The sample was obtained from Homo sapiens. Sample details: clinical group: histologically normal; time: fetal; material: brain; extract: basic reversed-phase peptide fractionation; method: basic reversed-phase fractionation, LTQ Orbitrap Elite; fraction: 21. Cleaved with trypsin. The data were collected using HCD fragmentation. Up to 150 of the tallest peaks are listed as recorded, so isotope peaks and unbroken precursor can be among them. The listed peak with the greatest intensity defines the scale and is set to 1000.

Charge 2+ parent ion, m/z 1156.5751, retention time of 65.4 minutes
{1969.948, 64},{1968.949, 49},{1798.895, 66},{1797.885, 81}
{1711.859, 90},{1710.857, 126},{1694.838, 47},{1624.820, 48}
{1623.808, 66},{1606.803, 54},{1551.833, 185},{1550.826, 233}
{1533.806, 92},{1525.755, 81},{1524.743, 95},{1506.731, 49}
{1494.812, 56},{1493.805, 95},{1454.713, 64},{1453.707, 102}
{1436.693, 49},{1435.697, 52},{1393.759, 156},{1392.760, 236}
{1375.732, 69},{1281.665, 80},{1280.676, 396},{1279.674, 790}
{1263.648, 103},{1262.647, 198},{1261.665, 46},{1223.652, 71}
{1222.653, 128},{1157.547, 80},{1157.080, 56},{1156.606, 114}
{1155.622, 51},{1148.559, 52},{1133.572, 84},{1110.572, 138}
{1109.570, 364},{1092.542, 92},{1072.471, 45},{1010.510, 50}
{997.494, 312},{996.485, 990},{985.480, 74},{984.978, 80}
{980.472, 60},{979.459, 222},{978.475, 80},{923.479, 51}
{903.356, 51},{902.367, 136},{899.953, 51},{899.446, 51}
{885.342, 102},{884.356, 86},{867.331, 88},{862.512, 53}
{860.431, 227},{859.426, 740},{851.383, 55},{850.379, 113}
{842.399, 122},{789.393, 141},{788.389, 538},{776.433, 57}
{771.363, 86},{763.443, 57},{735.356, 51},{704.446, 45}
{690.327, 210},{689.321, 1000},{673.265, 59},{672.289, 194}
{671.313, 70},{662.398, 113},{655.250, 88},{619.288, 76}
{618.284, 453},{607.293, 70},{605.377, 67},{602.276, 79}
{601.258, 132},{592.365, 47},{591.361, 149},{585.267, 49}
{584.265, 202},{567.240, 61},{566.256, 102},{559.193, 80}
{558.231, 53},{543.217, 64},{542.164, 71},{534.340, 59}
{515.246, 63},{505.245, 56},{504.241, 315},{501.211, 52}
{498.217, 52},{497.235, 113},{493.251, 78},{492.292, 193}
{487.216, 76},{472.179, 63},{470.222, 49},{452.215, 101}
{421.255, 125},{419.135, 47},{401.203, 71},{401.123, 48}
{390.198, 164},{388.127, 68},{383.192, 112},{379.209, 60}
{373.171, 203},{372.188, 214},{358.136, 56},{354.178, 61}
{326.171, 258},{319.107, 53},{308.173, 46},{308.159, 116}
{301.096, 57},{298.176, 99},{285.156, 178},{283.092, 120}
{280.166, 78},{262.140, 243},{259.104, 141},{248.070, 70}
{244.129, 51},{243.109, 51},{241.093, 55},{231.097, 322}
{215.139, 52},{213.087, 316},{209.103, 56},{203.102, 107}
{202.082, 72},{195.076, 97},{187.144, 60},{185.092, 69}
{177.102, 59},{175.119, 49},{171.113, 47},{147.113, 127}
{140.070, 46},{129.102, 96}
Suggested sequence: Q[+0.9840]TIGNSC[+57.0215]GTIGLIHAVANNQDK
Posterior probability: 0.99
PTMs: deamidation on Q1 and carbamidomethylation on C7; Elemental formula: C95H158N30O35S; Mass error: +5.6 ppm; Explained intensity: 80%; Cleavages seen: 20 of 21; Residues whose order the peaks leave open: Q1-T2
Peak labels: 689.321 -> y6; 996.485 -> y9; 1279.674 -> y12; 859.426 -> y8; 788.389 -> y7; 618.284 -> y5; 1280.676 -> y12 isotope; 1109.570 -> y10; 231.097 -> b2; 213.087 -> b2-H2O; 504.241 -> y4; 997.494 -> y9 isotope; 326.171 -> b3-H2O; 262.140 -> y2; 1392.760 -> y13; 1550.826 -> y15; 860.431 -> y8 isotope; 979.459 -> y9-NH3; 372.188 -> y3-H2O; 690.327 -> y6 isotope; 373.171 -> y3-NH3; 584.265 -> b6-H2O; 1262.647 -> y12-NH3; 672.289 -> y6-NH3; 1551.833 -> y15 isotope; 285.156 -> internal-IGN; 390.198 -> y3; 1393.759 -> y13 isotope; 789.393 -> y7 isotope; 259.104 -> internal-GNS; 1110.572 -> y10 isotope; 902.367 -> b9-H2O; 601.258 -> y5-NH3; 1222.653 -> y11; 147.113 -> y1; 1710.857 -> y16; 421.255 -> internal-GLIH; 842.399 -> y8-NH3; 497.235 -> b5-H2O; 383.192 -> b4-H2O; 203.102 -> a2; 1263.648 -> y12-NH3 isotope; 1453.707 -> b14; 129.102 -> y1-H2O; 1524.743 -> b15; 1493.805 -> y14; 1092.542 -> y10-NH3; 1533.806 -> y15-NH3; 1711.859 -> y16 isotope; 771.363 -> y7-NH3; 1797.885 -> y17; 1525.755 -> b15 isotope; 984.978 -> y19(2+); 978.475 -> y9-H2O; 602.276 -> b6; 487.216 -> y4-NH3; 619.288 -> y5 isotope; 985.480 -> y19(2+) isotope; 202.082 -> internal-NS; 401.203 -> b4; 1223.652 -> y11 isotope; 671.313 -> y6-H2O; 248.070 -> internal-SC[+57.0215]; 1375.732 -> y13-NH3; 1623.808 -> b16; 1798.895 -> y17 isotope; 1454.713 -> b14 isotope; 1969.948 -> y19 isotope; 472.179 -> internal-NNQD; 515.246 -> b5; 187.144 -> internal-TI-CO; 379.209 -> internal-HAVA; 301.096 -> internal-C[+57.0215]GT-H2O; 505.245 -> y4 isotope; 358.136 -> internal-NQD; 209.103 -> internal-HA; 1494.812 -> y14 isotope; 241.093 -> internal-GNS-H2O; 319.107 -> internal-C[+57.0215]GT; 215.139 -> internal-TI; 498.217 -> b5-NH3; 1435.697 -> b14-H2O; 244.129 -> y2-H2O; 903.356 -> b9-NH3; 243.109 -> internal-NQ; 899.446 -> y17(2+); 899.953 -> y17(2+) isotope; 1436.693 -> b14-H2O isotope; 1506.731 -> b15-H2O; 585.267 -> b6-H2O isotope; 1968.949 -> y19; 1624.820 -> b16 isotope; 419.135 -> internal-GNSC[+57.0215]; 171.113 -> internal-IG; 1694.838 -> b17; 308.173 -> internal-HAV; 1261.665 -> y12-H2O; 1072.471 -> b11-H2O